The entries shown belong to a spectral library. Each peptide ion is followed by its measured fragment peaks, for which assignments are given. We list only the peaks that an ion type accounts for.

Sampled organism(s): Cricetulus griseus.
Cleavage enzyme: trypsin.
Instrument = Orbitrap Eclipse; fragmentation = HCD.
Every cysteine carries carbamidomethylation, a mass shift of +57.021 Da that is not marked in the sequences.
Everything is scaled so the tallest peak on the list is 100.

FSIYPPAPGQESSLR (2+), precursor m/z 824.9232
136.076	3	imm. Y
175.119	1	y1+
207.113	1	a2+
217.097	2	b2-H2O+
233.129	2	internal-YP-CO
235.108	4	b2+
261.124	2	internal-YP
266.150	3	internal-PPA
330.182	22	b3-H2O+
348.193	8	b3+
364.188	2	internal-SIY
429.214	1	internal-YPPA
437.226	4	y8++
462.268	1	y4+
472.743	1	y9++
483.261	5	a4+
511.256	2	b4+
521.271	5	y10++
569.798	100	y11++
651.330	3	y12++
776.397	3	b7+
873.445	18	b8+
944.480	4	y9+
1041.535	24	y10+
1120.577	2	y11-H2O+
1121.565	2	y11-NH3+
1138.588	72	y11+
1301.651	5	y12+
Estimated probability: 0.99

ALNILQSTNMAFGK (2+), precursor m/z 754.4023
129.102	13	y1-H2O+
130.086	4	y1-NH3+
147.113	6	y1+
157.134	20	a2+
185.129	23	b2+
199.181	6	internal-IL-CO
200.140	29	internal-LN-CO
204.134	19	y2+
227.175	5	internal-IL
228.134	24	internal-LN
242.150	5	internal-LQ
299.172	97	b3+
341.219	11	internal-LNI
351.203	26	y3+
384.261	30	a4+
395.229	5	b4-NH3+
412.256	46	b4+
422.240	15	y4+
497.346	6	a5+
508.314	5	b5-NH3+
525.341	11	b5+
553.282	9	y5+
653.397	5	b6+
667.325	8	y6+
768.371	15	y7+
855.404	62	y8+
965.453	12	y9-H2O+
966.438	32	y9-NH3+
983.463	69	y9+
1078.537	4	y10-H2O+
1079.525	5	y10-NH3+
1096.547	100	y10+
1209.629	14	y11+
1323.672	11	y12+
Estimated probability: 0.99

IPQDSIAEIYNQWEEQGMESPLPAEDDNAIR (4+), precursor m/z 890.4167
159.092	10	imm. W
169.097	5	internal-PA
175.119	12	y1+
183.149	8	a2+
211.144	4	b2+
243.109	3	internal-NQ
278.114	4	internal-YN
298.141	4	internal-PAE
341.147	5	internal-PQD
473.284	8	y4+
500.739	62	y9++
523.253	3	b5-H2O+
541.264	4	b5+
588.311	4	y5+
605.808	6	y11++
649.323	4	y12++
654.347	6	b6+
703.338	8	y6+
725.383	6	b7+
832.380	15	y7+
854.427	21	b8+
903.418	13	y8+
949.501	5	b9-H2O+
967.512	28	b9+
1000.471	100	y9+
1113.553	4	y10+
1130.575	8	b10+
1210.608	23	y11+
1297.639	7	y12+
1372.675	10	b12+
1426.680	4	y13+
1558.746	4	b13+
Estimated probability: 0.99